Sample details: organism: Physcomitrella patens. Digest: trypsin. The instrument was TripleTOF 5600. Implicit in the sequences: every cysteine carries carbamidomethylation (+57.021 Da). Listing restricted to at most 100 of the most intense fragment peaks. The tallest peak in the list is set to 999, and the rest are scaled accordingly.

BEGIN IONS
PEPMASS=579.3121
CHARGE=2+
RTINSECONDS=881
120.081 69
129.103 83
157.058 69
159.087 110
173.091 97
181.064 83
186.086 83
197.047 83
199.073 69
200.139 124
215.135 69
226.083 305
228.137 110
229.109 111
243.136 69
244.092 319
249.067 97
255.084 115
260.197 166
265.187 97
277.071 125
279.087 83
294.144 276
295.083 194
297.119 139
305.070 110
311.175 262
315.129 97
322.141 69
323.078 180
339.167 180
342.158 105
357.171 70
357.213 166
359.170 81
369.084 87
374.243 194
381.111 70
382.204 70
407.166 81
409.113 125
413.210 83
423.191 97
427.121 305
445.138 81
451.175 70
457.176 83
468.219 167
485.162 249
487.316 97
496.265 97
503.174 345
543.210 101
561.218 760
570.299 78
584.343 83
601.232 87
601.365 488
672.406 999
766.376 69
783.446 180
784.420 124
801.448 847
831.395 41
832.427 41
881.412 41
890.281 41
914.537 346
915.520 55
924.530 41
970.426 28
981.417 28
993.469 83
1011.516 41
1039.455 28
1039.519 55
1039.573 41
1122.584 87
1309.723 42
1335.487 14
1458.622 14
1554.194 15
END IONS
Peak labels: 260.197 = y2; 374.243 = y3; 487.316 = y4; 601.365 = y5; 672.406 = y6; 801.448 = y7; 914.537 = y8; 244.092 = b2; 357.171 = b3; 1011.516 = b9; 129.103 = y1-H2O; 357.213 = y3-NH3; 584.343 = y5-NH3; 783.446 = y7-H2O; 784.420 = y7-NH3; 226.083 = b2-H2O; 339.167 = b3-H2O; 766.376 = b7-H2O; 881.412 = b8-NH3; 570.299 = p-H2O 2+; 186.086 = int AN; 243.136 = int IE; 297.119 = int EAN-H2O; 315.129 = int EAN
Match: ENIEANLNLK 0.99
Modifications: none
Theoretical neutral mass: 1156.6088 Da
Precursor error: +0.7 ppm
Bonds covered: 8 of 9
Stretches of unproven order: E1-N2